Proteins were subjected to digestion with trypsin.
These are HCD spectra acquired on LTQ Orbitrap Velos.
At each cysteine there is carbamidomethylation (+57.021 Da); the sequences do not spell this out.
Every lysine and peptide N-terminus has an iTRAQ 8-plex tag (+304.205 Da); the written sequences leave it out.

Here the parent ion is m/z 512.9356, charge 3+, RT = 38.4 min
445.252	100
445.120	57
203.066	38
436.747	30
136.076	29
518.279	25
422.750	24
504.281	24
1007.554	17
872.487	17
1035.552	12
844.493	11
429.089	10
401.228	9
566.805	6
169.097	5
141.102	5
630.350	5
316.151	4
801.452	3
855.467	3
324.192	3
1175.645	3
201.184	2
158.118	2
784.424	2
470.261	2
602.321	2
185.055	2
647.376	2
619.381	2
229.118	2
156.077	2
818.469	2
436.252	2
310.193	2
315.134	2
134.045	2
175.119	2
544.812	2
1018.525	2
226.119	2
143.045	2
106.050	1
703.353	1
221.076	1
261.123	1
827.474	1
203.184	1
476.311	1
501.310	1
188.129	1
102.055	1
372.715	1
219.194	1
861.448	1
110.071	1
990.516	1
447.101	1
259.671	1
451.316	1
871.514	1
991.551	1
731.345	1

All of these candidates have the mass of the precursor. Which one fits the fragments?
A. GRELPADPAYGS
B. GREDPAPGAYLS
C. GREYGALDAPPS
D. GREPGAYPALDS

GREPGAYPALDS, labeled D.

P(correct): 0.99
What each peak is:
* 102.055 = Imm-E
* 106.050 = y1+
* 136.076 = Imm-Y
* 203.066 = y2-H2O+
* 221.076 = y2+
* 226.119 = int PGA
* 259.671 = b2++
* 316.151 = y3-H2O+
* 324.192 = b3++
* 372.715 = b4++
* 401.228 = b5++
* 436.747 = b6++
* 501.310 = b2-NH3+
* 518.279 = b7++
* 566.805 = b8++
* 602.321 = b9++
* 619.381 = a3+
* 630.350 = b3-NH3+
* 647.376 = b3+
* 784.424 = b5-NH3+
* 801.452 = b5+
* 844.493 = a6+
* 855.467 = b6-NH3+
* 872.487 = b6+
* 1007.554 = a7+
* 1018.525 = b7-NH3+
* 1035.552 = b7+